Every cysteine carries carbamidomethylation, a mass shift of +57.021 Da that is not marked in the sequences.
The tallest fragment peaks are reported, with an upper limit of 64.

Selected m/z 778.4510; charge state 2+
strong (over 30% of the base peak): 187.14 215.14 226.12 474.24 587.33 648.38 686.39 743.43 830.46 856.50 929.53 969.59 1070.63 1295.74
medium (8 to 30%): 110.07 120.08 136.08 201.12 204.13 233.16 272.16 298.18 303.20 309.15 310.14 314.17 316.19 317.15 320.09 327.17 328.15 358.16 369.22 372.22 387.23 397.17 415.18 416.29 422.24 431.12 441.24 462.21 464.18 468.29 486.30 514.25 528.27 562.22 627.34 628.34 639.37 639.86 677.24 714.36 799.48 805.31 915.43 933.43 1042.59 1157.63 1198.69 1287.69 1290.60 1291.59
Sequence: FLPQTLGLVIGGANR
Confidence in the match: 99%
Modified residues: none
Elemental formula: C71H118N20O19
Mass error: -0.5 ppm
Intensity explained: 39%
Bonds covered: 9 of 14
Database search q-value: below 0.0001
Precursor neutral mass: 1554.887 Da
Peak assignments: 120.08 imm(F) | 233.16 a2 | 309.15 PQT-H2O internal | 327.17 PQT internal | 474.24 y5 | 587.33 b5 | 639.37 y13-H2O²⁺ | 639.86 y13-NH3²⁺ | 648.38 y13²⁺ | 686.39 y7 | 799.48 y8 | 856.50 y9 | 969.59 b9 | 1070.63 y11 | 1198.69 y12 | 1295.74 y13
Another precursor seems to contribute: TLTAVQDGM(ox)LEDIVSPTEIVGK, 3+, precursor 778.07. Ions: 204.13 y2 | 215.14 b2 | 303.20 y3 | 316.19 b3 | 387.23 b4 | 416.29 y4 | 743.43 y7 | 830.46 y8 | 929.53 y9 | 933.43 b9 | 1290.60 b12

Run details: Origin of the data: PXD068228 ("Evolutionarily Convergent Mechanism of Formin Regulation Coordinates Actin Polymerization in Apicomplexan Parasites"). The sample comes from Toxoplasma gondii ME49. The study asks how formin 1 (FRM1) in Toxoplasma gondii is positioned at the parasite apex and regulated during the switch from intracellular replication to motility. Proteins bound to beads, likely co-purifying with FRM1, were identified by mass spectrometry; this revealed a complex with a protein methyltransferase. The peptides come from proteins digested with trypsin. Spectrometer: Orbitrap Eclipse.